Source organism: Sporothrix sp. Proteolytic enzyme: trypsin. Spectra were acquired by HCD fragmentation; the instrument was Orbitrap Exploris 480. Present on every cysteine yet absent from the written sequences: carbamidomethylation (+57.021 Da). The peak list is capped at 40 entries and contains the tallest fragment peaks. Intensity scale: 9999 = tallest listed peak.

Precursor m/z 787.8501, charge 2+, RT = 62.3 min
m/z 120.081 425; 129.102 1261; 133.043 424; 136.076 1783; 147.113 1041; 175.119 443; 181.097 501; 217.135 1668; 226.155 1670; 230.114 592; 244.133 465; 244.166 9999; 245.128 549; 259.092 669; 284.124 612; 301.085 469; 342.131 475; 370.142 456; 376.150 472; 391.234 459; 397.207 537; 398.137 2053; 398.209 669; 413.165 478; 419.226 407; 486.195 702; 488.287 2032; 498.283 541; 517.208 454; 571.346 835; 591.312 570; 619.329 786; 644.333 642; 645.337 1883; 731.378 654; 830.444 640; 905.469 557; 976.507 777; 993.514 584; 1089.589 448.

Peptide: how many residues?
Residue count: 12.

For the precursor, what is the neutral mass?
That works out to 1573.686 Da: (m/z − 1.00728) × 2.

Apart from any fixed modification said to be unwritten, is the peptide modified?
No, there is none to report.

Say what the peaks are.
147.113 y1 +K
571.346 y5
731.378 y6 +C
830.444 y7 +V
993.514 y8 +Y
259.092 b2 +EE
129.102 y1-H2O
133.043 imm(C(cam))
136.076 imm(Y)

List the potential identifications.
EEYCYVCPDIVK
Posterior probability: 99%

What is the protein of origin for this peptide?
Actin-related protein 3 (ARP3, A0ABP0D076, Sporothrix eucalyptigena), residues 250 to 261; it is shared, with other genes numbering 1.

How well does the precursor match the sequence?
Taking 787.8469 as the calculated m/z, the error equals +4.0 ppm.

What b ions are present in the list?
b2.

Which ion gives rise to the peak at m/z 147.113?
m/z 147.113: y1, the last residue (K), charge 1+.